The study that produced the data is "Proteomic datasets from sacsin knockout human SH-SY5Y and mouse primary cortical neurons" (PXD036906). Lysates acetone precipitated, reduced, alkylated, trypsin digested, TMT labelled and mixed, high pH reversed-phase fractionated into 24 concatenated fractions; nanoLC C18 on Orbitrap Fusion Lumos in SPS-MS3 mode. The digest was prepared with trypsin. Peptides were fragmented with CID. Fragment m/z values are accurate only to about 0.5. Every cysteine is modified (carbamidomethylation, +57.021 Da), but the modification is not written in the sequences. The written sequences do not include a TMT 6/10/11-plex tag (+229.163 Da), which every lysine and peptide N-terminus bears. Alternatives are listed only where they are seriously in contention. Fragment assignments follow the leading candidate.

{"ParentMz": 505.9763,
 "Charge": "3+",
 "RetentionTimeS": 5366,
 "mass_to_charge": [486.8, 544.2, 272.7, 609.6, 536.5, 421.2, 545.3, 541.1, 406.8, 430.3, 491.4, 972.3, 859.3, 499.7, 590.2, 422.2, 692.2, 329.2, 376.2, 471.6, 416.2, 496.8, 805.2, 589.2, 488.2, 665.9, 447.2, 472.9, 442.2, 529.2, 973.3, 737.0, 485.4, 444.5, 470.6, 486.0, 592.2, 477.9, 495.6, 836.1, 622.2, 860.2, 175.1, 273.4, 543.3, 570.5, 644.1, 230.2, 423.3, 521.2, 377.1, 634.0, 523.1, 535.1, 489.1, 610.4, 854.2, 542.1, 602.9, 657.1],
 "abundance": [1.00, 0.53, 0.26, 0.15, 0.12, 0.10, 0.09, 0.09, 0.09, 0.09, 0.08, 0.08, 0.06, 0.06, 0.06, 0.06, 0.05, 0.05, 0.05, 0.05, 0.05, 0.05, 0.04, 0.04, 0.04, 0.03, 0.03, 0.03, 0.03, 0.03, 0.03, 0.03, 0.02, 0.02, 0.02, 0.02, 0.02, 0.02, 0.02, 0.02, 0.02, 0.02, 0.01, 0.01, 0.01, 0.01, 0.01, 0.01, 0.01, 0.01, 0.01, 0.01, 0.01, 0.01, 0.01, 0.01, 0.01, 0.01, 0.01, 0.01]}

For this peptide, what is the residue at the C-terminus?
Lysine, i.e. K.

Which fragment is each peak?
272.7 = y(3)++, 329.2 = y(4)++, 376.2 = y(1)+, 377.1 = y(1)+ isotope, 421.2 = b(6)-H2O++, 430.3 = b(6)++, 447.2 = y(2)+, 486.8 = b(7)++, 544.2 = y(3)+, 545.3 = y(3)+ isotope, 859.3 = b(6)+, 860.2 = b(6)+ isotope, 972.3 = b(7)+, 973.3 = b(7)+ isotope

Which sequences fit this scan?
SDVLSQLPAK
Probability: 0.98

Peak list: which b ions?
b6 and b7.

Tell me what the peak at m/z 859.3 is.
That peak, m/z 859.3, is b(6)+: the first 6 residues (SDVLSQ), charge 1+.